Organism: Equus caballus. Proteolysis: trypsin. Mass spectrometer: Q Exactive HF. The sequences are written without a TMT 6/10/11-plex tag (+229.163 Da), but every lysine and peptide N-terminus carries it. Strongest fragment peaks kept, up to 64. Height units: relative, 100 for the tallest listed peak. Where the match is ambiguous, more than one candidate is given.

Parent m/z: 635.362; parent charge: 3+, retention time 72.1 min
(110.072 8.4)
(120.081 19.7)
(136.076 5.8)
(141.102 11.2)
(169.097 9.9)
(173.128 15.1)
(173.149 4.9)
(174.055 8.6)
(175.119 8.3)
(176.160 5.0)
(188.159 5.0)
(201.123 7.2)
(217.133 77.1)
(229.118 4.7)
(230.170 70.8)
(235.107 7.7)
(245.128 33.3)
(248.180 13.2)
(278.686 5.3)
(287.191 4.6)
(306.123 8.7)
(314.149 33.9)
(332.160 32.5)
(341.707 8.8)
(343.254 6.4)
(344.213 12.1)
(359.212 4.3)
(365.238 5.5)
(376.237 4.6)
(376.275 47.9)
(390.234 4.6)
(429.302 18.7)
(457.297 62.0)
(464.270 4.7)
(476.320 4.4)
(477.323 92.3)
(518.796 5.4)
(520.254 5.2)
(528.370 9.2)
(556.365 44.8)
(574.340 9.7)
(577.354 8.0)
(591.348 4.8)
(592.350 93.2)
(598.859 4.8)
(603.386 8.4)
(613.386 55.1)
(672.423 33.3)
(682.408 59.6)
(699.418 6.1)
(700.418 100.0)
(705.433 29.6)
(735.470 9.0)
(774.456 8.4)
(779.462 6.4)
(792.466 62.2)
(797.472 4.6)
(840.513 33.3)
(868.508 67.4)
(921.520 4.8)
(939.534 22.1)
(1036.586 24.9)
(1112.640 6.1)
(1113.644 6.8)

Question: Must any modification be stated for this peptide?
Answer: No, none to report.

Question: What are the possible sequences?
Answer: GGLVGSPAPFSIDTK
Probability: 0.99

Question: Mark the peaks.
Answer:
376.275  y1
477.323  y2
592.350  y3
705.433  y4
792.466  y5
939.534  y6
1036.586  y7
518.796  y7^2+
287.191  b1
344.213  b2
457.297  b3
556.365  b4
613.386  b5
700.418  b6
797.472  b7
868.508  b8
574.340  y3-H2O
774.456  y5-H2O
921.520  y6-H2O
682.408  b6-H2O
779.462  b7-H2O
429.302  a3
528.370  a4
672.423  a6
840.513  a8
141.102  internal-PA-CO
169.097  internal-PA
173.128  internal-SI-CO
201.123  internal-SI
217.133  internal-PF-CO
229.118  internal-ID
235.107  internal-FS
245.128  internal-PF
314.149  internal-PFS-H2O
332.160  internal-PFS
120.081  imm F
230.170  whole tag

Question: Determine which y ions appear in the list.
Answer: y1, y2, y3, y4, y5, y6 and y7.